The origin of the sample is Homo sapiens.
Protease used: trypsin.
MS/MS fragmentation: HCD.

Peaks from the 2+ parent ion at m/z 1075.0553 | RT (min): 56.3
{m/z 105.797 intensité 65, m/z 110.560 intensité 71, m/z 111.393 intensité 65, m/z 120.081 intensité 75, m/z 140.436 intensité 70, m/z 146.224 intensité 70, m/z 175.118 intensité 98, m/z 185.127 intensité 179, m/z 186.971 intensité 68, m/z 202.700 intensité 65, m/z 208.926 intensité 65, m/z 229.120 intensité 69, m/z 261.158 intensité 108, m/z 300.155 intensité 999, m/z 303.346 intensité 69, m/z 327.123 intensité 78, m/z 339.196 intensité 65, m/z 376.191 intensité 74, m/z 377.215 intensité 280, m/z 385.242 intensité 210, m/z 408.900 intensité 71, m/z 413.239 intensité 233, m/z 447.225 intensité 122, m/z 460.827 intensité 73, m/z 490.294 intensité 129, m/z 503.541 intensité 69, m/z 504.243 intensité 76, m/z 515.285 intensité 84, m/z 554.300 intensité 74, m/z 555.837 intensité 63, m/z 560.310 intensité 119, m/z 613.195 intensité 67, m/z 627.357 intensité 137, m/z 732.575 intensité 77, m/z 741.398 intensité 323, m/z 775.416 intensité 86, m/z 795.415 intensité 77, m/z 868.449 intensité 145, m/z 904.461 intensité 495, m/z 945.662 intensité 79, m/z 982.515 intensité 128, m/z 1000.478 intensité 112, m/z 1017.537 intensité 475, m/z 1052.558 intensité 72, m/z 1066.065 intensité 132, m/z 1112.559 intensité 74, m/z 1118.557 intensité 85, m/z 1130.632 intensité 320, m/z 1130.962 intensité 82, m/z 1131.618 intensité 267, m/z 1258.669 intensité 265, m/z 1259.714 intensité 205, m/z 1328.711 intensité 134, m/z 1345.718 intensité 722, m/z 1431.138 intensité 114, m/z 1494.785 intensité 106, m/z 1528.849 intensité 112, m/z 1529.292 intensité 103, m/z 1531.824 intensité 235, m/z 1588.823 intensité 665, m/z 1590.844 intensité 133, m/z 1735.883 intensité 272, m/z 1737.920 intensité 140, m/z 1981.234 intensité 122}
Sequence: LADLFGWSQLIYNHITTR selected as M+1, 0.90
Modifications: none; Source protein: Alpha-adducin (ADD1, P35611); Protein positions: 155-172; Residues the ladder does not order: L1-A2
Explained peaks:
* 120.081 = immonium F
* 175.118 = y1
* 185.127 = b2
* 261.158 = int(LF)
* 300.155 = b3
* 377.215 = y3
* 385.242 = a4
* 413.239 = b4
* 447.225 = int(ADLF)
* 490.294 = y4
* 560.310 = b5
* 627.357 = y5
* 741.398 = y6
* 868.449 = y14^2
* 904.461 = y7
* 982.515 = y16^2
* 1000.478 = b9-H2O
* 1017.537 = y8
* 1066.065 = prec-NH3^2
* 1130.632 = y9
* 1258.669 = y10
* 1328.711 = y11-NH3
* 1345.718 = y11
* 1531.824 = y12
* 1588.823 = y13
* 1735.883 = y14